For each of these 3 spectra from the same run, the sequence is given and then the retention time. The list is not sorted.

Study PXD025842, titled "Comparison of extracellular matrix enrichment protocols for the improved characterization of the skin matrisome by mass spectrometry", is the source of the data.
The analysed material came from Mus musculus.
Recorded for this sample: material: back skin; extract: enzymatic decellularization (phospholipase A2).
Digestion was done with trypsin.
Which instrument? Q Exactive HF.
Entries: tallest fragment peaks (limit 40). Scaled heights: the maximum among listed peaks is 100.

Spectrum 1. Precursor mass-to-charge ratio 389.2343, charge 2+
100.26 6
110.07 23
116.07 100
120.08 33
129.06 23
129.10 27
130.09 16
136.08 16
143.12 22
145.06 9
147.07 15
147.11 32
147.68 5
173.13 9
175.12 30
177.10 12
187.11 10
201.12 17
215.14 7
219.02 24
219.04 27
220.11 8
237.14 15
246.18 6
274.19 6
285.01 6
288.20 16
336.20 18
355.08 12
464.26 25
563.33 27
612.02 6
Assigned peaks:
116.07: y1+
215.14: y2+
237.14: b2+
336.20: b3+
464.26: b4+
563.33: b5+
110.07: immonium H
Top hit: VHVQVVP
Estimated confidence: near certain, 99%
Other contenders: n/a
RT (min): 42.4

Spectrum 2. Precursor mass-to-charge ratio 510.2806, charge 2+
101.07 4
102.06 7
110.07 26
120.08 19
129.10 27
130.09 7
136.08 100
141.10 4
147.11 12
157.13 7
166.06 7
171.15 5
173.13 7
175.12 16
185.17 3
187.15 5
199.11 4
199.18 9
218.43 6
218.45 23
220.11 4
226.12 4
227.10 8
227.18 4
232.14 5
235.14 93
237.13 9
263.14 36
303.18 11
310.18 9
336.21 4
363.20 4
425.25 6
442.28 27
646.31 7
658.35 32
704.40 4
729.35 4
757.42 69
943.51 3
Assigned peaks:
175.12: y1+
232.14: y2+
442.28: y4+
658.35: y6+
757.42: y7+
263.14: b2+
425.25: y4-NH3+
235.14: a2+
199.11: int. EP-CO
227.10: int. EP
102.06: immonium E
136.08: immonium Y
Top hit: YVVSEPLGR
Estimated confidence: near certain, 99%
Other contenders: n/a
RT (min): 49.2

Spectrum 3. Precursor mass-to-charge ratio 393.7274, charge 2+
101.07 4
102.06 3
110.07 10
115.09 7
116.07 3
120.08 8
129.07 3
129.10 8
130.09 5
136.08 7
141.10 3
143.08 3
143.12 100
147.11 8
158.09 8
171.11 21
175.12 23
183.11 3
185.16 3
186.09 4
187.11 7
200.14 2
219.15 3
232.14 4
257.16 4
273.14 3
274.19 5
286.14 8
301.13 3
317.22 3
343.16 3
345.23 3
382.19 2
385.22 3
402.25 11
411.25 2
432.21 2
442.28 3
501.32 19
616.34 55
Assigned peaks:
175.12: y1+
274.19: y2+
402.25: y3+
501.32: y4+
616.34: y5+
171.11: b2+
286.14: b3+
158.09: y1-NH3+
257.16: y2-NH3+
143.12: a2+
385.22: precursor-NH3++
343.16: int. DVQ
101.07: immonium Q
Top hit: GLDVQVR
Estimated confidence: near certain, 99%
Other contenders: n/a
RT (min): 37.3